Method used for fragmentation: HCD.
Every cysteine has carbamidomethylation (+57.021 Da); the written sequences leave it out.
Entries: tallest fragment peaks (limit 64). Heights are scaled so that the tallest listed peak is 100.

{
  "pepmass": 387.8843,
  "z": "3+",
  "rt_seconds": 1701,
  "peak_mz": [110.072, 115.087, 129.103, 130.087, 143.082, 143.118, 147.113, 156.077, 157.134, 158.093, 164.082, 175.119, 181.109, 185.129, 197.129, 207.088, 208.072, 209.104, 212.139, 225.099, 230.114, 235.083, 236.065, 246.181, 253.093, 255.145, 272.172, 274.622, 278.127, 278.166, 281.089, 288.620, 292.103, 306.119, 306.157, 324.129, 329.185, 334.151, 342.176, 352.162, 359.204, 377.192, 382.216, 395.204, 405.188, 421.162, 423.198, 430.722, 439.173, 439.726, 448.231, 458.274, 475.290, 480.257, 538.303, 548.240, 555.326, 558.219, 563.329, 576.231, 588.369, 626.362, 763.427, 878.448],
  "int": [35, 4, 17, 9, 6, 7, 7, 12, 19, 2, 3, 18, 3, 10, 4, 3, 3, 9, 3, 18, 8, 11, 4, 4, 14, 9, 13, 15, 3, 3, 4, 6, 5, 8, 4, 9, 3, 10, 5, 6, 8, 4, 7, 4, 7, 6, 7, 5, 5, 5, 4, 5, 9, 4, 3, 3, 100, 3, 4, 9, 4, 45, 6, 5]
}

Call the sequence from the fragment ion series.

Since the precursor at m/z 387.8843 has charge 3+, its neutral mass is 1160.631 Da.

Beginning at water plus a proton (19.018), read the y ions from the C-terminus:
y1 175.119: +156.101 = R
y2 272.172: +97.053 = P
y3 359.204: +87.032 = S
y4 458.274: +99.070 = V
y5 555.326: +97.052 = P
y6 626.362: +71.036 = A
y7 763.427: +137.065 = H
y8 878.448: +115.021 = maybe D
How far from the last y ion to MH+? 283.19 = a gap (residues unknown)

So far the sequence reads <283.19><115.021>HAPVSPR, with masses in place of the unread parts.

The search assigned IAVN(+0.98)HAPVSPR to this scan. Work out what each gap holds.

Gap 283.19 -> IAV (283.190)
Gap 115.021 -> N(+0.98) (115.027)
Whole peptide: calculated 1160.630 Da, measured 1160.631.

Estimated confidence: 0.99
Ion assignments:
- immonium H, 110.072
- a2, 157.134
- y1-NH3, 158.093
- y1, 175.119
- internal HA-CO, 181.109
- b2, 185.129
- internal PV, 197.129
- internal HA, 209.104
- internal N(+0.98)H-CO, 225.099
- internal N(+0.98)H, 253.093
- y2-NH3, 255.145
- y2, 272.172
- y5++, 278.166
- internal HAP, 306.157
- internal N(+0.98)HA, 324.129
- y3-NH3, 342.176
- internal VN(+0.98)H, 352.162
- y3, 359.204
- y7++, 382.216
- internal AVN(+0.98)H, 423.198
- y8-H2O++, 430.722
- y8++, 439.726
- y4, 458.274
- y9-H2O++, 480.257
- y5-NH3, 538.303
- y5, 555.326
- y6, 626.362
- y7, 763.427
- y8, 878.448